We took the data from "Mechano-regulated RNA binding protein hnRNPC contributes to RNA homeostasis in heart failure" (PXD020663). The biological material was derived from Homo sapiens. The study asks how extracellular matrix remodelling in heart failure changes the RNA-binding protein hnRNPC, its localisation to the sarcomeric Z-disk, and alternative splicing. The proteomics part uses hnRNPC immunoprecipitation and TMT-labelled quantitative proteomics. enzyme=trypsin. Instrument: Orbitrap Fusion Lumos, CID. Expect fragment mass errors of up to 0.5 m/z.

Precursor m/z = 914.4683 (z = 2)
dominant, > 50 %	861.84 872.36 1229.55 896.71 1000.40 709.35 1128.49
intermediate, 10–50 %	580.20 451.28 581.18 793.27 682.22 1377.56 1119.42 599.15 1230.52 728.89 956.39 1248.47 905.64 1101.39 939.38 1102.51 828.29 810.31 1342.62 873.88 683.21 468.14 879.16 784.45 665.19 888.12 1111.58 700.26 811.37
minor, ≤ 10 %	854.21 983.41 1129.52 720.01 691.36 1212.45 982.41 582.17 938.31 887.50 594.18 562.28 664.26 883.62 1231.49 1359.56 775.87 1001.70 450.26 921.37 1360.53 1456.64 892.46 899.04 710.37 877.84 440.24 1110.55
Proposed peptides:
1. EIENLTQQYEEK[+304.2071] [confident]
Elemental formula: C73[13C]7H127N17[15N]2O29
Precursor error: -0.1 ppm
Explained intensity: 70%
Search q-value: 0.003
Protein match: Myosin-11 (MYH11, P35749)
Location: 1400-1411
Precursor neutral mass: 1826.922 Da
Interpreted peaks: y1+ at 451.28; b4-H2O+ at 468.14; y2-H2O+ at 562.28; y2+ at 580.20; b5+ at 599.15; b6-H2O+ at 682.22; y3-H2O+ at 691.36; b6+ at 700.26; y3+ at 709.35; y3+ isotope at 710.37; y9++ at 728.89; y10-H2O++ at 784.45; y10++ at 793.27; b7-H2O+ at 810.31; b7-H2O+ isotope at 811.37; b7+ at 828.29; y4+ at 872.36; parent-H2O++ at 905.64; b8-H2O+ at 938.31; b8-NH3+ at 939.38; b8+ at 956.39; y5-H2O+ at 982.41; y5-NH3+ at 983.41; y5+ at 1000.40; b9-H2O+ at 1101.39; b9-H2O+ isotope at 1102.51; y6-H2O+ at 1110.55; b9+ at 1119.42; y6+ at 1128.49; y6+ isotope at 1129.52; y7+ at 1229.55; y7+ isotope at 1230.52; b10+ at 1248.47; y8+ at 1342.62; b11-H2O+ at 1359.56; b11+ at 1377.56; y9+ at 1456.64